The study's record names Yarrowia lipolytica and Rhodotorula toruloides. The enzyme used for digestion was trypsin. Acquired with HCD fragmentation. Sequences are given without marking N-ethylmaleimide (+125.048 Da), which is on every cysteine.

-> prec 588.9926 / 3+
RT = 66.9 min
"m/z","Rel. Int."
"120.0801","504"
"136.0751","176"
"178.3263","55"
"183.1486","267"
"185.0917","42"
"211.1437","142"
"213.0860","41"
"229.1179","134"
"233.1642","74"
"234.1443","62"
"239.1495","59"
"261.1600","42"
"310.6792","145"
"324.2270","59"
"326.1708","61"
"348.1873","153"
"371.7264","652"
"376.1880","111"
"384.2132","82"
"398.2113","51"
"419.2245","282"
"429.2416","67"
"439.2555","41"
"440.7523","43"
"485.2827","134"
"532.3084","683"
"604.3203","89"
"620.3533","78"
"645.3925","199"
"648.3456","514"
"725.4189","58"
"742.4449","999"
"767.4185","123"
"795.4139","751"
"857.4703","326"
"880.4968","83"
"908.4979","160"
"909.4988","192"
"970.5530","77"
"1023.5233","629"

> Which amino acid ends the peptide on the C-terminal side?
Lysine (K)

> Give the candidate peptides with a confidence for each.
VRQTYFLDPILANSK (confident)

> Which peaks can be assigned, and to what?
120.0801 → b2-17^2
136.0751 → Imm-Y
183.1486 → int(PI-28)
185.0917 → int(DP-28)
211.1437 → int(PI)
213.0860 → int(DP)
229.1179 → int(LD)
233.1642 → int(FL-28)
234.1443 → y2
239.1495 → b2-17
261.1600 → int(FL)
324.2270 → int(PIL)
326.1708 → int(LDP)
348.1873 → y3
371.7264 → y7^2
376.1880 → int(FLD)
398.2113 → b6^2
419.2245 → y4
429.2416 → y8^2
439.2555 → int(LDPI)
485.2827 → b4
532.3084 → y5
620.3533 → a5
645.3925 → y6
648.3456 → b5
725.4189 → y7-17
742.4449 → y7
767.4185 → a6
795.4139 → b6
857.4703 → y8
880.4968 → a7
908.4979 → b7
970.5530 → y9
1023.5233 → b8